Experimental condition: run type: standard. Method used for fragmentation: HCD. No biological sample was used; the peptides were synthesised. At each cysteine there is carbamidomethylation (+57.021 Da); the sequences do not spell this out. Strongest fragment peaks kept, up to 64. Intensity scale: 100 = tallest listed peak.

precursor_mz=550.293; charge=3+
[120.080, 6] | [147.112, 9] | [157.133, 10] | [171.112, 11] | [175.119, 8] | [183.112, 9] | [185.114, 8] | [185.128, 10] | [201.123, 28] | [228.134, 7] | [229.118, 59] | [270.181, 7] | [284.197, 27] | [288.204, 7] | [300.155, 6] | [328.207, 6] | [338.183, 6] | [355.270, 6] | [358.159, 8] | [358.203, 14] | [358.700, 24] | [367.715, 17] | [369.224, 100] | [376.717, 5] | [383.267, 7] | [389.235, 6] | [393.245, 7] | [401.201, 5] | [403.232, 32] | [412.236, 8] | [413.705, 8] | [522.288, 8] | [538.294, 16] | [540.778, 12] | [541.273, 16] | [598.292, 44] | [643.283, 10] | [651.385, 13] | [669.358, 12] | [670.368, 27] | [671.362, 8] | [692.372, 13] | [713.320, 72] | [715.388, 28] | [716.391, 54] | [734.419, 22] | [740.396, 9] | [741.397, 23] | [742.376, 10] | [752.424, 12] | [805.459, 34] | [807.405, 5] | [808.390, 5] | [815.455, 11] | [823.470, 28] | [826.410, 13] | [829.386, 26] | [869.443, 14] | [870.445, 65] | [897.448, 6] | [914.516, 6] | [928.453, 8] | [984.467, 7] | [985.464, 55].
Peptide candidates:
- SHSLILTALDGGDPPR	near certain, 99%
Chemical formula: C71H117N21O24
Calculated monoisotopic mass: 1647.8580 Da
Order taken from the database: S1-I5, G12-D13
Fragment matches:
[120.080, 6] [?] | [147.112, 9] [?] | [157.133, 10] [int. AL-28] | [171.112, 11] [?] | [175.119, 8] [y1] | [183.112, 9] [int. SL-18] | [185.114, 8] [y3^2] | [185.128, 10] [int. AL] | [201.123, 28] [int. SL] | [228.134, 7] [?] | [229.118, 59] [?] | [270.181, 7] [?] | [284.197, 27] [?] | [288.204, 7] [?] | [300.155, 6] [int. ALD] | [328.207, 6] [?] | [338.183, 6] [int. HSL] | [355.270, 6] [?] | [358.159, 8] [?] | [358.203, 14] [?] | [358.700, 24] [?] | [367.715, 17] [b7-18^2] | [369.224, 100] [y3] | [376.717, 5] [b7^2] | [383.267, 7] [?] | [389.235, 6] [?] | [393.245, 7] [?] | [401.201, 5] [int. TALD] | [403.232, 32] [b8-18^2] | [412.236, 8] [b8^2] | [413.705, 8] [y8^2] | [522.288, 8] [?] | [538.294, 16] [b5] | [540.778, 12] [?] | [541.273, 16] [y5] | [598.292, 44] [y6] | [643.283, 10] [?] | [651.385, 13] [b6] | [669.358, 12] [?] | [670.368, 27] [?] | [671.362, 8] [?] | [692.372, 13] [?] | [713.320, 72] [y7] | [715.388, 28] [?] | [716.391, 54] [?] | [734.419, 22] [b7-18] | [740.396, 9] [?] | [741.397, 23] [?] | [742.376, 10] [?] | [752.424, 12] [b7] | [805.459, 34] [b8-18] | [807.405, 5] [?] | [808.390, 5] [y8-18] | [815.455, 11] [?] | [823.470, 28] [b8] | [826.410, 13] [y8] | [829.386, 26] [?] | [869.443, 14] [?] | [870.445, 65] [?] | [897.448, 6] [y9] | [914.516, 6] [?] | [928.453, 8] [?] | [984.467, 7] [?] | [985.464, 55] [?].
Probably mixed in: LDEAFEFVK (2+), giving y1 (147.11) | b2 (229.12) | b3 (358.16) | y3 (393.25) | y4 (522.29) | y5 (669.36) | y6 (740.40) | y7 (869.44) | y8 (984.47)